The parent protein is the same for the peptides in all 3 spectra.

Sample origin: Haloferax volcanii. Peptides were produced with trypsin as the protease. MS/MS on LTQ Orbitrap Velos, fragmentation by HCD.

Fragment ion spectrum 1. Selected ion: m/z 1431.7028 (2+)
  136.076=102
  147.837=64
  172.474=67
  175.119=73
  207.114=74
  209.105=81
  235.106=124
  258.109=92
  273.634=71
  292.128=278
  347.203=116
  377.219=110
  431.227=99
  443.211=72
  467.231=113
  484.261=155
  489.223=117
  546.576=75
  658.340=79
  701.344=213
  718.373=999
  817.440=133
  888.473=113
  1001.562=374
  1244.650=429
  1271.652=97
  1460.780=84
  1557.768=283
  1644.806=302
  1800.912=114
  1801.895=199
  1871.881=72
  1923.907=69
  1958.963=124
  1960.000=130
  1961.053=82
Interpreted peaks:
718.37 → y(6)
1244.65 → y(12)
1001.56 → y(9)
1644.81 → y(16)
1557.77 → y(15)
292.13 → b(3)
701.34 → y(6)-NH3
484.26 → y(4)
817.44 → y(7)
1958.96 → y(20)
235.11 → b(2)
347.20 → y(3)
467.23 → y(4)-NH3
888.47 → y(8)
136.08 → immonium Y
258.11 → int AGE
207.11 → a(2)
175.12 → y(1)
443.21 → int PHHA
Hits:
  YAGLAGELESAGVSPTDAGDLAVPHHATR [firm]

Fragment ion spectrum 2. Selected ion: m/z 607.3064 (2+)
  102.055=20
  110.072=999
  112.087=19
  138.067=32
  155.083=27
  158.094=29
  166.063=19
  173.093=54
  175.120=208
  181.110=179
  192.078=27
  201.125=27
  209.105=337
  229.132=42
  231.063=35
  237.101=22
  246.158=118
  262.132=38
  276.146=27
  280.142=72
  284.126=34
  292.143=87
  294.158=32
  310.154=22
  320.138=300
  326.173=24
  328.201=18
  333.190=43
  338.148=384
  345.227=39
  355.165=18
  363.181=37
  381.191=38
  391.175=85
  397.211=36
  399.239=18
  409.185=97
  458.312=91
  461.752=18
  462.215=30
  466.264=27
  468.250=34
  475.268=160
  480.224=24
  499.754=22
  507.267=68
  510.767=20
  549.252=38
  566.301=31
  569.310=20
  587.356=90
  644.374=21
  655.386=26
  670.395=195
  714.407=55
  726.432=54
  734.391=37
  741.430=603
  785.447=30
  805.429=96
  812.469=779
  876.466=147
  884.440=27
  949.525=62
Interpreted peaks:
110.07 → immonium H
812.47 → y(8)-CH4SO
741.43 → y(7)-CH4SO
338.15 → b(3)
209.11 → int AH
320.14 → b(3)-H2O
175.12 → y(1)
670.40 → y(6)-CH4SO
181.11 → int AH-CO
475.27 → y(9)-CH4SO 2+
876.47 → y(8)
246.16 → y(2)
409.19 → b(4)
805.43 → y(7)
458.31 → y(4)
587.36 → y(5)
391.18 → b(4)-H2O
280.14 → int AHA
507.27 → y(9) 2+
949.53 → y(9)-CH4SO
173.09 → a(2)
229.13 → y(2)-NH3
345.23 → y(3)
381.19 → a(4)
734.39 → y(6)
462.22 → b(5)-H2O
158.09 → y(1)-NH3
480.22 → b(5)
310.15 → a(3)
102.06 → a(1)
112.09 → immonium R-NH3
328.20 → y(3)-NH3
Hits:
  EAHAAM(+15.99)ELVAR [good]

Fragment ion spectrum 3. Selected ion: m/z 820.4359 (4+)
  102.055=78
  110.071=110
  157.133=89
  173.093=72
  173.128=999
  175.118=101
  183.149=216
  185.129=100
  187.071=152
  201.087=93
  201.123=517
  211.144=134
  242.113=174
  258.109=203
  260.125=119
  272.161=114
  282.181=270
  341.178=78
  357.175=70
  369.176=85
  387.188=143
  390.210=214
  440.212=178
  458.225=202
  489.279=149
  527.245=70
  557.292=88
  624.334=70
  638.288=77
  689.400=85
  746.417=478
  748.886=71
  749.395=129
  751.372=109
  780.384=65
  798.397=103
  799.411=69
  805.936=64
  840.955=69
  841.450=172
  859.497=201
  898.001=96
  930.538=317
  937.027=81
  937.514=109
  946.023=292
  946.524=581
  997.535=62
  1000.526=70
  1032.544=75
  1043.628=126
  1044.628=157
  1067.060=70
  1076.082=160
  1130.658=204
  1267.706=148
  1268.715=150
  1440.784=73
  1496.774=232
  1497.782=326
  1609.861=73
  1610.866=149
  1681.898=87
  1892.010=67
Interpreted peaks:
173.13 → a(2)
946.52 → y(20) 2+ iso1
201.12 → b(2)
746.42 → y(8)
1497.78 → y(16) iso1
930.54 → y(10)
946.02 → y(20) 2+
282.18 → int PLA
1496.77 → y(16)
183.15 → int PL-CO
390.21 → y(4)
1130.66 → y(12)
258.11 → int ADA
458.23 → b(5)
859.50 → y(9)
440.21 → b(5)-H2O
242.11 → int STA-H2O
1044.63 → y(11) iso1
187.07 → int AD
1268.72 → y(13) iso1
489.28 → y(5)
1267.71 → y(13)
387.19 → b(4)
211.14 → int PL
1043.63 → y(11)
260.13 → int STA
272.16 → b(3)
110.07 → immonium H
937.51 → y(20)-NH3 2+
798.40 → b(9)-H2O
175.12 → y(1)
185.13 → int LA
201.09 → int AE
157.13 → int LA-CO
557.29 → b(6)
369.18 → b(4)-H2O
689.40 → y(7)
937.03 → y(20)-H2O 2+
102.06 → immonium E
1609.86 → y(17)
173.09 → int TA
748.89 → y(16) 2+
1067.06 → y(23)-NH3 2+
357.18 → int ADAV
1000.53 → b(11)
840.96 → y(18) 2+
Hits:
  SLADAVSTALAEGTTPLALGGDHSIAIGSLVGSAR [firm]

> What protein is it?
Arginase (rocF, A0A558GEV3).

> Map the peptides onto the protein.
YAGLAGELESAGVSPTDAGDLAVPHHATR (31-59), SLADAVSTALAEGTTPLALGGDHSIAIGSLVGSAR (80-114), EAHAAMELVAR (251-261).

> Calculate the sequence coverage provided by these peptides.
Out of 300 residues, 75; that is 25%.